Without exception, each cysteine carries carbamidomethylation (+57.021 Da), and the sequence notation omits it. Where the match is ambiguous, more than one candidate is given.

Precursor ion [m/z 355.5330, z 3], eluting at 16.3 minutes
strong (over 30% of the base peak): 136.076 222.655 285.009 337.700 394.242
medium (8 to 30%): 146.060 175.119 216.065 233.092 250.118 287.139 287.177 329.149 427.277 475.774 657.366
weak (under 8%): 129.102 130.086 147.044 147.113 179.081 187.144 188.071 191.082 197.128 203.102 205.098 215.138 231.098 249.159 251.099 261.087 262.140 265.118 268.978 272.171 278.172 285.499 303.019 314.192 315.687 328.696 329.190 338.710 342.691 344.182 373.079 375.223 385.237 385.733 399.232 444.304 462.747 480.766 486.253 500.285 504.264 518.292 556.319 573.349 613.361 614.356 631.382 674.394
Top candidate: NYITELRR, high
Modified residues: none; Error: -0.3 ppm; Intensity explained: 61%; Bonds covered: 6 of 7; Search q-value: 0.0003; Species: Homo sapiens; Neutral mass: 1063.577 Da; Specificity: one end was not made by the enzyme; Order not fixed by the main ion series: L6-R7
Annotated peaks: 175.119 y1 +R | 444.304 y3 +LR | 222.655 y3^2+ | 573.349 y4 +E | 287.177 y4^2+ | 674.394 y5 +T | 337.700 y5^2+ | 394.242 y6^2+ +I | 475.774 y7^2+ +Y | 314.192 y2-17 | 427.277 y3-17 | 556.319 y4-17 | 278.172 y4-18^2+ | 657.366 y5-17 | 328.696 y5-18^2+ | 329.190 y5-17^2+ | 385.237 y6-18^2+ | 385.733 y6-17^2+ | 261.087 b2-17 | 250.118 a2 | 187.144 internal IT-28 | 197.128 internal IT-18 | 203.102 internal TE-28 | 215.138 internal IT | 231.098 internal TE | 344.182 internal ITE | 399.232 internal ELR | 500.285 internal TELR | 136.076 Imm-Y

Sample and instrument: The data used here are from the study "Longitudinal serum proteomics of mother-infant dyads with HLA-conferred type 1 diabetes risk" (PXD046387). Species sampled: Homo sapiens. The sample: material: cord blood serum; clinical group: HLA-conferred type 1 diabetes risk; time: birth. The peptides come from proteins digested with trypsin. Instrument: Q Exactive HF, HCD.